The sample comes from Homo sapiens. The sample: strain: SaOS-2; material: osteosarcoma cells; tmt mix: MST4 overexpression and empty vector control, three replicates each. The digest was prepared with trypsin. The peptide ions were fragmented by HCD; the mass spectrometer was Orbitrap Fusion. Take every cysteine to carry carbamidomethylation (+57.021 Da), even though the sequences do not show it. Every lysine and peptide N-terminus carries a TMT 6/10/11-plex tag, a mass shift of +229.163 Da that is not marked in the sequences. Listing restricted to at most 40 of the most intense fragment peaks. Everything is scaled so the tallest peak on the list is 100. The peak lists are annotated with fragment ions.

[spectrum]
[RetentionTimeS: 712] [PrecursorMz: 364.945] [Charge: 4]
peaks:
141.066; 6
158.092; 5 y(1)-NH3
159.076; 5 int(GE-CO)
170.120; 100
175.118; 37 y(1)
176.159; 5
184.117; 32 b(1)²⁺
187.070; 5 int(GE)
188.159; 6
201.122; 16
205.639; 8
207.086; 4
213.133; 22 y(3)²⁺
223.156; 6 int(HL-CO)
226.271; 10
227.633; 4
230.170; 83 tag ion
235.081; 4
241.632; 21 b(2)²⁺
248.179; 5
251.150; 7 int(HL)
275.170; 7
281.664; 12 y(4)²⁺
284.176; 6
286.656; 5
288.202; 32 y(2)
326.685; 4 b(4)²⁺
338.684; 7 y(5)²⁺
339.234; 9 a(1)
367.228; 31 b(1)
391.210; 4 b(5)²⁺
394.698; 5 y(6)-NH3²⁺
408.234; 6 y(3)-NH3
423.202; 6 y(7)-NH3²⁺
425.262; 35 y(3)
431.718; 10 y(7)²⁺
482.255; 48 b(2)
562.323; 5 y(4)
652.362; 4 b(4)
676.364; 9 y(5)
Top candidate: HDLGENHHLR
Match probability: 0.99
Calculated mass: 1455.7534 Da | Share of listed intensity explained: 71% | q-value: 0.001 | Stretches of unproven order: none